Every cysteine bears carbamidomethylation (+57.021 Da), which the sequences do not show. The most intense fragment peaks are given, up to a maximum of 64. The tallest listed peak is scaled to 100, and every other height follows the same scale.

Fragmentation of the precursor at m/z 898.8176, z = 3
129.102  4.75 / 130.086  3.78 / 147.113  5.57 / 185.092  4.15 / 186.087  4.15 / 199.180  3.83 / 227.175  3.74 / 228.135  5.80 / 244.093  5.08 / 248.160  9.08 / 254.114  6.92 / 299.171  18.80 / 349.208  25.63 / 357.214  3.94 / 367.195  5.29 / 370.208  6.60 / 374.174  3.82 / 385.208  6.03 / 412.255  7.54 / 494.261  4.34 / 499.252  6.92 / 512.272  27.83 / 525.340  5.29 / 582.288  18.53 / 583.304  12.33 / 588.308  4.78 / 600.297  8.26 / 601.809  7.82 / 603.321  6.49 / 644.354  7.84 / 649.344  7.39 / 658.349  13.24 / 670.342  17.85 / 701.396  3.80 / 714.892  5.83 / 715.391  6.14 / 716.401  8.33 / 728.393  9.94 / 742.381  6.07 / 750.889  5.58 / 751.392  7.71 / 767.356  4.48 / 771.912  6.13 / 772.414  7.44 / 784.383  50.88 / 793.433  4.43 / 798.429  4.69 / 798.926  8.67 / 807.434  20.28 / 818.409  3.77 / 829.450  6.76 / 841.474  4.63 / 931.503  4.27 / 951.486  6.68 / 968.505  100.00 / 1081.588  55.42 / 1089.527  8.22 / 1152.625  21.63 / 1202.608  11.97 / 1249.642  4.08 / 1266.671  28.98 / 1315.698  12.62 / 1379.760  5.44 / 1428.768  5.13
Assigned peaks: 968.505 = y9; 1081.588 = y10; 784.383 = y7; 1266.671 = y12; 512.272 = y4; 349.208 = y3; 1152.625 = y11; 807.434 = b15^2+; 299.171 = INA internal; 582.288 = b6-H2O; 670.342 = y6; 658.349 = b12^2+; 1315.698 = b12; 583.304 = y5; 1202.608 = b11; 728.393 = b7; 248.160 = y2; 798.926 = b15-NH3^2+; 600.297 = b6; 1089.527 = b10; 601.809 = b11^2+; 412.255 = LINA internal; 772.414 = b14^2+ iso1; 649.344 = b12-H2O^2+; 254.114 = b3-H2O; 499.252 = b5; 951.486 = y9-NH3; 370.208 = NAIA internal; 715.391 = b13^2+ iso1; 771.912 = b14^2+; 385.208 = b4; 714.892 = b13^2+; 228.135 = IN internal; 147.113 = y1; 1379.760 = y13; 367.195 = b4-H2O; 1428.768 = b13; 129.102 = y1-H2O; 798.429 = b15-H2O^2+; 767.356 = y7-NH3; 494.261 = y4-H2O; 185.092 = b2; 186.087 = NA internal; 1249.642 = y12-NH3; 357.214 = a4; 199.180 = LL-CO internal; 374.174 = MEL internal; 130.086 = y1-NH3; 227.175 = LL internal
First choice: PSSINTKTMELLINAIAINSAYTTK (confidence 99%)
Formula: C118H200N30O39S
Calculated monoisotopic mass: 2693.4310 Da
Error: +0.0 ppm
Explained intensity: 88%
Cleavages seen: 19 of 24

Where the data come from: Sample: Homo sapiens. MS/MS fragmentation: HCD.